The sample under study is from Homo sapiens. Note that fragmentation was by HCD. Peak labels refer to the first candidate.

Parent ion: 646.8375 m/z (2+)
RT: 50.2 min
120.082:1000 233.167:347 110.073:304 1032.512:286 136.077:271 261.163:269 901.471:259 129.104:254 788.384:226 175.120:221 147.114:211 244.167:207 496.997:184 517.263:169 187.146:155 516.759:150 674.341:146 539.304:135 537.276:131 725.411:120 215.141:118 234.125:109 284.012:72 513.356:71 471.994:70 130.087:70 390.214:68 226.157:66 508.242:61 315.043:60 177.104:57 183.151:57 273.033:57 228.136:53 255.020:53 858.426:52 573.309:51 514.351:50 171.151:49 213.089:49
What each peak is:
imm H	110.073
imm F	120.082
y(1)	175.120
internal LN	228.136
a(2)	233.167
b(2)	261.163
y(3)	390.214
y(8)-NH3²⁺	508.242
y(8)²⁺	516.759
y(8)²⁺+i	517.263
y(4)	537.276
y(9)²⁺	573.309
y(5)	674.341
y(6)	788.384
y(7)	901.471
y(8)	1032.512
Assignment: FIMLNHFSQR (prob. 99%)
Molecular formula: C59H89N17O14S
Calculated mass: 1291.6496 Da
Precursor mass error: +8.4 ppm
Backbone bonds with an ion: 8 of 9
Protein match: Zinc phosphodiesterase ELAC protein 2 (ELAC2, Q9BQ52)
Location: 719-728
Organism: Homo sapiens